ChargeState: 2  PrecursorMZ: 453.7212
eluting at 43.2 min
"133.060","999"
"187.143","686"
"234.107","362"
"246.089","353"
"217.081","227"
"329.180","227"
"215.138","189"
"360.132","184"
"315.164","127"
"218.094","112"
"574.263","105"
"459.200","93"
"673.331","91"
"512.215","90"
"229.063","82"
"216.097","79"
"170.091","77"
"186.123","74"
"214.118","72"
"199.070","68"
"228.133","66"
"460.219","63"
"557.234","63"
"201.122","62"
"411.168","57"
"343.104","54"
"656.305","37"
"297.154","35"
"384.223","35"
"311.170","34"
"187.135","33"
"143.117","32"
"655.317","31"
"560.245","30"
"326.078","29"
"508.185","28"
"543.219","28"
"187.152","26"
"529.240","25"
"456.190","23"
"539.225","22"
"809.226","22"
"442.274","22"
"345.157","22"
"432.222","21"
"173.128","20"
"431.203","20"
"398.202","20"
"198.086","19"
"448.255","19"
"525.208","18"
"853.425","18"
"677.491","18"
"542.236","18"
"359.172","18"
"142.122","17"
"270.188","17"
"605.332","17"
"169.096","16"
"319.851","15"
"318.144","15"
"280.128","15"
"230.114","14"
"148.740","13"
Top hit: TLNMNVTN - 0.99
Modifications: none; Formula: C36H63N11O14S; Theoretical neutral mass: 905.4277 Da; Intensity explained: 81%; Backbone bonds with an ion: 6 of 7
What each peak is: {"133.060": "y1", "173.128": "int VT-CO", "186.123": "int NV-CO", "187.143": "a2", "201.122": "int VT", "214.118": "int NV", "215.138": "b2", "216.097": "y2-H2O", "217.081": "y2-NH3", "218.094": "int NM-CO", "228.133": "int LN", "234.107": "y2", "246.089": "int NM", "311.170": "b3-H2O", "315.164": "y3-H2O", "329.180": "b3", "345.157": "int MNV", "359.172": "int LNM", "360.132": "int NMN", "432.222": "a4", "459.200": "int NMNV", "460.219": "b4", "557.234": "b5-NH3", "560.245": "y5-H2O", "574.263": "b5", "655.317": "b6-H2O", "656.305": "b6-NH3", "673.331": "b6"}

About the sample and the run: The biological material was derived from Saccharomyces cerevisiae. Experimental condition: strain: BY4742 derivative; material: purified oligosaccharyltransferase complex; genotype: OST3 complex only (ost6 deletion, OST3 overexpression, OST4-1D4 tag); extract: tryptic peptides, EndoH deglycosylated. The digest was prepared with trypsin. Spectra from Q Exactive, fragmentation method HCD.